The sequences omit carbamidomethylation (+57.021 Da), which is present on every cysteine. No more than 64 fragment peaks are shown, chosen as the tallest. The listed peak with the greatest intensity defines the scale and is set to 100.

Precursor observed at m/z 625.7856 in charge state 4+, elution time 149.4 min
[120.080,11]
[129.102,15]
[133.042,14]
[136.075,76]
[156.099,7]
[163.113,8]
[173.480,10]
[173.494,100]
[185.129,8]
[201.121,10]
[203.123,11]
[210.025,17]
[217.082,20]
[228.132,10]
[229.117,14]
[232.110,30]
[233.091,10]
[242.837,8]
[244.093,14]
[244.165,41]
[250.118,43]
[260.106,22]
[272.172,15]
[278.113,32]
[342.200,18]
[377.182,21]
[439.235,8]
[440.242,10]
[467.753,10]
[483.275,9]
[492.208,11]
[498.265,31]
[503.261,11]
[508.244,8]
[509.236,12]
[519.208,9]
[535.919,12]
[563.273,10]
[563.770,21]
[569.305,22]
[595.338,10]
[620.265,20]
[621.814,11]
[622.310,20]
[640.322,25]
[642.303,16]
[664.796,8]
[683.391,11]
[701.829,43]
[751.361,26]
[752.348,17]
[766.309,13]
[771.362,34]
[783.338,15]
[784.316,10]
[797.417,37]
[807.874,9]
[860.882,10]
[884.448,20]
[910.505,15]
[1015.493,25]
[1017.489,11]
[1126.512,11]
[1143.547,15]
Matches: {"NYVDQYSEVCVQMLMHMQPK": 0.99}
PTMs: only the fixed ones
Monoisotopic mass: 2499.1055 Da
Mass error: +3.1 ppm
Explained intensity: 54%
Backbone bonds with an ion: 15 of 19
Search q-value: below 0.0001
Protein: Prosaposin (Psap, Q8BFQ1)
Location: 242-261
Residues the ladder does not order: N1-Y2, S7-E8, M17-Q18, P19-K20
Ion assignments: 129.10: y1-H2O | 133.04: imm(C(cam)) | 136.08: imm(Y) | 201.12: EV-CO internal | 217.08: SE internal | 228.13: VQ internal | 229.12: EV internal | 244.09: DQ internal | 244.17: y2 | 250.12: a2 | 260.11: b2-H2O | 278.11: b2 | 377.18: b3 | 492.21: b4 | 503.26: y4 | 508.24: y8^2 | 519.21: CVQM internal | 563.77: y9-NH3^2 | 620.27: b5 | 621.81: y10^2 | 640.32: y5 | 701.83: y11^2 | 751.36: y12^2 | 766.31: b6-NH3 | 771.36: y6 | 783.34: b6 | 884.45: y7 | 1015.49: y8 | 1126.51: y9-NH3 | 1143.55: y9

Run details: Material from Mus musculus was analysed. Peptides were produced with trypsin as the protease. Instrument: Orbitrap Fusion Lumos (fragmentation by HCD).